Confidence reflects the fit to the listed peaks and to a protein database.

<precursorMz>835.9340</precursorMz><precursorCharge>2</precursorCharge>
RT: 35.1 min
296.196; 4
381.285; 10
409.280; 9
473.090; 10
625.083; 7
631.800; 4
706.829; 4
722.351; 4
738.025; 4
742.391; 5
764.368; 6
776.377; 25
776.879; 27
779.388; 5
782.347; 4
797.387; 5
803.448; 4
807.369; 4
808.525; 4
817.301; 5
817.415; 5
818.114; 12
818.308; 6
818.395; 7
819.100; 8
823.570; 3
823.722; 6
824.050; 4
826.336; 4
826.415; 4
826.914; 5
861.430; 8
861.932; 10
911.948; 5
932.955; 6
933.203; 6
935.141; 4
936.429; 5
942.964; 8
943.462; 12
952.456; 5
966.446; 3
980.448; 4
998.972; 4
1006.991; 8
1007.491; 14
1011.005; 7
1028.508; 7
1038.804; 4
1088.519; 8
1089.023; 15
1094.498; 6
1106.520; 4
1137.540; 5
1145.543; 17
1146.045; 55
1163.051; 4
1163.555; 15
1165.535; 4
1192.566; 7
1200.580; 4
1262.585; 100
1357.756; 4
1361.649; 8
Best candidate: LPVVPANMQTVMNEK [fairly confident]
Modified residues: none
Mass error: +0.2 ppm
Backbone bonds with an ion: 6 of 14
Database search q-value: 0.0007
Taxon: Staphylococcus aureus
Order taken from the database: P2-V3, M8-K15
Annotation:
296.196; 4 = int. PVV
381.285; 10 = a(4)
409.280; 9 = b(4)
473.090; 10 = ?
625.083; 7 = ?
631.800; 4 = y(11) 2+
706.829; 4 = ?
722.351; 4 = y(13)-NH3 2+
738.025; 4 = ?
742.391; 5 = ?
764.368; 6 = ?
776.377; 25 = ?
776.879; 27 = ?
779.388; 5 = y(14) 2+
782.347; 4 = ?
797.387; 5 = ?
803.448; 4 = ?
807.369; 4 = ?
808.525; 4 = ?
817.301; 5 = ?
817.415; 5 = ?
818.114; 12 = ?
818.308; 6 = ?
818.395; 7 = ?
819.100; 8 = ?
823.570; 3 = ?
823.722; 6 = ?
824.050; 4 = ?
826.336; 4 = ?
826.415; 4 = ?
826.914; 5 = prec-H2O 2+
861.430; 8 = ?
861.932; 10 = ?
911.948; 5 = ?
932.955; 6 = ?
933.203; 6 = ?
935.141; 4 = ?
936.429; 5 = ?
942.964; 8 = ?
943.462; 12 = ?
952.456; 5 = ?
966.446; 3 = ?
980.448; 4 = y(8)
998.972; 4 = ?
1006.991; 8 = ?
1007.491; 14 = ?
1011.005; 7 = ?
1028.508; 7 = ?
1038.804; 4 = ?
1088.519; 8 = ?
1089.023; 15 = ?
1094.498; 6 = y(9)
1106.520; 4 = ?
1137.540; 5 = ?
1145.543; 17 = ?
1146.045; 55 = ?
1163.051; 4 = ?
1163.555; 15 = ?
1165.535; 4 = y(10)
1192.566; 7 = ?
1200.580; 4 = ?
1262.585; 100 = y(11)
1357.756; 4 = ?
1361.649; 8 = y(12)

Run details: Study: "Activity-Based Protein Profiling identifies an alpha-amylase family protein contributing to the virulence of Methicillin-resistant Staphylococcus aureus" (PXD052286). Taxon: Staphylococcus aureus. Sample details: strain: USA300 JE2; material: cells; medium: tryptic soy agar with 100 mM MgCl2; time: 24 h growth; extract: streptavidin enrichment of probe-labelled proteins. The digest was prepared with trypsin. Spectra were recorded on LTQ Orbitrap using CID fragmentation.